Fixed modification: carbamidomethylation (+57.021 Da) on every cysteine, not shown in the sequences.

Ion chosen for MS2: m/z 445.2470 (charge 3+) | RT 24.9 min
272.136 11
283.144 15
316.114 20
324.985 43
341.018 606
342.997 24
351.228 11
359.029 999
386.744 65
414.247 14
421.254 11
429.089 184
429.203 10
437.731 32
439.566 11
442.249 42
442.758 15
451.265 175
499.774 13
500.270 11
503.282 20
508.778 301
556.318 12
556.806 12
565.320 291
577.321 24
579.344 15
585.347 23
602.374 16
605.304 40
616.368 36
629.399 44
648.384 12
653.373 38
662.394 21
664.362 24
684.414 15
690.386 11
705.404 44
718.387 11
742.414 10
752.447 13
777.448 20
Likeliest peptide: GFIDEAVGTIRR
Conf.: 99%
Mods: none
Theoretical neutral mass: 1332.7150 Da
Intensity explained: 29%
Cleavages seen: 6 of 11
Protein match: GMP synthase [glutamine-hydrolyzing] (guaA, A0AAE6G0N5)
Observed mass: 1332.719 Da
Order not fixed by the main ion series: G1-F2, G8-R12
Interpreted peaks:
m/z 508.778: y9++
m/z 565.320: y10++
m/z 451.265: y8++
m/z 386.744: y7++
m/z 585.347: y5-NH3+
m/z 316.114: internal DEA
m/z 602.374: y5+
m/z 684.414: y6-NH3+
m/z 499.774: y9-H2O++
m/z 556.806: y10-NH3++
m/z 556.318: y10-H2O++
m/z 500.270: y9-NH3++
m/z 439.566: prec-NH3+++
m/z 351.228: y6++

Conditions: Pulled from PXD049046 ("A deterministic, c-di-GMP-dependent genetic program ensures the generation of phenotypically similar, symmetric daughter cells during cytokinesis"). This sample is of Myxococcus xanthus origin. Recorded for this sample: material: cells; treatment: biotin 100 µM and cephalexin 35 µg/ml; time: 4 h; medium: 1% CTT liquid medium; extract: streptavidin enrichment of biotinylated proteins, on-bead tryptic digest. The protein sample was treated with trypsin for digestion. Data were collected with HCD fragmentation on Orbitrap Exploris 480.